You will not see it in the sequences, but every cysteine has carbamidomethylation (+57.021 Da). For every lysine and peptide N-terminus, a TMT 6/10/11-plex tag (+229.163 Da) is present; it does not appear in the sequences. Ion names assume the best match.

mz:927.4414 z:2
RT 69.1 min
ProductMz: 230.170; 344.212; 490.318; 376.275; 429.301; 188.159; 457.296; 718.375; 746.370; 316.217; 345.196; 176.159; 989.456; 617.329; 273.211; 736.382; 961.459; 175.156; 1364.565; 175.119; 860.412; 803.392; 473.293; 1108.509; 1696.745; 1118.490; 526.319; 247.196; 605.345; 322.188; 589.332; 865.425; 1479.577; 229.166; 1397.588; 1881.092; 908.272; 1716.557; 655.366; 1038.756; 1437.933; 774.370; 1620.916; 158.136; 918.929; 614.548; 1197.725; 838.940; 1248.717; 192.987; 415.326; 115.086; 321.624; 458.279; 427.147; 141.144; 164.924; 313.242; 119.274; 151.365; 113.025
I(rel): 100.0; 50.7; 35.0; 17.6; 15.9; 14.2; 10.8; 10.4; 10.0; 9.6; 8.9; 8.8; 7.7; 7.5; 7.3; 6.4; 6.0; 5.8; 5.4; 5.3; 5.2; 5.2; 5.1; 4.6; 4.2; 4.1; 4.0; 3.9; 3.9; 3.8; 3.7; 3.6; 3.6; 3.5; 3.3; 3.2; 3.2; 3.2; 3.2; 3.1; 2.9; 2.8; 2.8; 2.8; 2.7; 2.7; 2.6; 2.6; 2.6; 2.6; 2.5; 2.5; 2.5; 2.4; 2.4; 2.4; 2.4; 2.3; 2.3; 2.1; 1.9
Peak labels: 230.170: cleaved tag; 316.217: a1; 344.212: b1; 376.275: y1; 429.301: a2; 457.296: b2; 473.293: y2-NH3; 490.318: y2; 589.332: a3; 605.345: y3; 617.329: b3; 718.375: y4-H2O; 736.382: y4; 746.370: b4; 803.392: b5; 860.412: b6; 865.425: y5; 918.929: parent-NH3++; 961.459: a7; 989.456: b7; 1108.509: y8; 1118.490: b8; 1364.565: b10; 1397.588: y10
Interpretation: NICEGGEEMDNK
Estimated probability: 0.99
Mods: only the fixed ones
Formula: C69[13C]8H126N18[15N]2O28S2
Monoisotopic mass: 1852.8701 Da
Precursor mass error: -1.0 ppm
Matched intensity: 71%
Bond coverage: 11 of 11
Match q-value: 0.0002
Protein match: DNA-directed RNA polymerase II subunit RPB1 (POLR2A, P24928)
Protein positions: 152-163
Taxon: Homo sapiens

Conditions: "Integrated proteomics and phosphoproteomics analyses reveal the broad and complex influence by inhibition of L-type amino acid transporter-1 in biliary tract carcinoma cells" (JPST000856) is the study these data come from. The material is from Homo sapiens. Sample details: strain: KKU-213; material: biliary tract cancer cells; extract: whole proteome. For digestion, trypsin was used. These spectra were measured on Q Exactive.